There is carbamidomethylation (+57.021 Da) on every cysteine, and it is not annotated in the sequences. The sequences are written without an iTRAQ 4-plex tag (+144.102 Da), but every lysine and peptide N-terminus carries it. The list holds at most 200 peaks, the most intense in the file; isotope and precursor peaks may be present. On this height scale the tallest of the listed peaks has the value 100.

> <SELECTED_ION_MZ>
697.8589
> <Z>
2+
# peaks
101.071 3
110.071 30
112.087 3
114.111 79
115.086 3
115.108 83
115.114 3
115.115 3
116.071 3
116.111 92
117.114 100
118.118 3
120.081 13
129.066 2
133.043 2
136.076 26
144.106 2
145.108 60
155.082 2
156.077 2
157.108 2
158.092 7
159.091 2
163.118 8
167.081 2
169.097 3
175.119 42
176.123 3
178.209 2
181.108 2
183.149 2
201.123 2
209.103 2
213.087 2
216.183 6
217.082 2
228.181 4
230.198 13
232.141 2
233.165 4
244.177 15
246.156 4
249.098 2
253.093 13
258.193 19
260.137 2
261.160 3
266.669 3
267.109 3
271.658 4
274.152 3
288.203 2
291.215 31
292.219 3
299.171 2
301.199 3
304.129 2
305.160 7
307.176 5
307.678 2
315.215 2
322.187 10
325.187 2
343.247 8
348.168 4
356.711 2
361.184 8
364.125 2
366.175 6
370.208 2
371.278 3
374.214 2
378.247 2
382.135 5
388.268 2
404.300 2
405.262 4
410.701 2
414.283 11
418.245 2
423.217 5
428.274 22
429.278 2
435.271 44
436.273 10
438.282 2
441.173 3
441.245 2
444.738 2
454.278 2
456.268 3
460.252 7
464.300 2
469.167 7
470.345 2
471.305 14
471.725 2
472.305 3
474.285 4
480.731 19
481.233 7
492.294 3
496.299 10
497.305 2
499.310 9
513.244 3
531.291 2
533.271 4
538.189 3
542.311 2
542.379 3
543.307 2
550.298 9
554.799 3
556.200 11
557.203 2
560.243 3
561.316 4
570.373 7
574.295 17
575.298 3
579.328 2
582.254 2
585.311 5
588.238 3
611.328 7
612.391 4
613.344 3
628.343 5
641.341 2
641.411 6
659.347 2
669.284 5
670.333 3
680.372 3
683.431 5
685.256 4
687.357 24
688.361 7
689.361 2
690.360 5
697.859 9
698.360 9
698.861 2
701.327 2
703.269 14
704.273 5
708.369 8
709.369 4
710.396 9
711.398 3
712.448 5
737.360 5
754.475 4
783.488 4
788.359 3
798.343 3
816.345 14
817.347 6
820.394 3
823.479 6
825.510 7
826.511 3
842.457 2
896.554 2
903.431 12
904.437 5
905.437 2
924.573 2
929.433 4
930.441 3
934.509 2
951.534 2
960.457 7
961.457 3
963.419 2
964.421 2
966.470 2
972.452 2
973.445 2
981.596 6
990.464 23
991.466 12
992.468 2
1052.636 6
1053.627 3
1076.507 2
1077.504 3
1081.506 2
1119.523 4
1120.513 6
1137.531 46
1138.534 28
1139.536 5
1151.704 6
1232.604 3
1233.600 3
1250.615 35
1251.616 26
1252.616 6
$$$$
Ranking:
1. IFSSEHDIFR	0.99
Chemical formula: C61[13C]3H95N16[15N]O18
Theoretical neutral mass: 1393.7112 Da
Precursor error: -5.7 ppm
Bonds covered: 9 of 9
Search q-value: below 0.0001
Protein: Long-chain specific acyl-CoA dehydrogenase, mitochondrial (Acadl, P51174)
Neutral mass: 1393.703 Da
Peak labels:
immonium H: 110.071
immonium R-17: 112.087
tag reporter: 114.111
tag reporter: 115.108
tag reporter: 115.114
tag reporter: 115.115
tag reporter: 116.111
tag reporter: 117.114
tag reporter+i: 118.118
immonium F: 120.081
cleaved tag: 145.108
y1-18: 157.108
y1-17: 158.092
y1: 175.119
y1+i: 176.123
a1: 230.198
b1: 258.193
y2-17: 305.160
y2: 322.187
internal EHD-18: 364.125
internal HDI: 366.175
internal EHD: 382.135
b2: 405.262
y3-17: 418.245
b6^2: 423.217
y3: 435.271
y3+i: 436.273
internal SSEH: 441.173
a3: 464.300
internal SEHD: 469.167
b7-18^2: 471.725
b3-18: 474.285
b7^2: 480.731
b7^2+i: 481.233
b3: 492.294
internal HDIF: 513.244
y4-17: 533.271
y4: 550.298
b4-18: 561.316
b4: 579.328
y5-17: 670.333
a5: 680.372
y5: 687.357
y5+i: 688.361
y5+2i: 689.361
b5-18: 690.360
precursor^2: 697.859
precursor^2+i: 698.360
precursor^2+2i: 698.861
b5: 708.369
b5+i: 709.369
y7: 903.431
y7+i: 904.437
y7+2i: 905.437
b7: 960.457
b7+i: 961.457
y8-18: 972.452
y8-17: 973.445
y8: 990.464
y8+i: 991.466
y8+2i: 992.468
y9-18: 1119.523
y9-17: 1120.513
y9: 1137.531
y9+i: 1138.534
y9+2i: 1139.536

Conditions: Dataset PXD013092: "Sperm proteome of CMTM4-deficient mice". Sample origin: Mus musculus. Sample conditions: material: sperm; itraq mix: Cmtm4 knockout and wild type. Digestion was done with trypsin. The instrument was Q Exactive.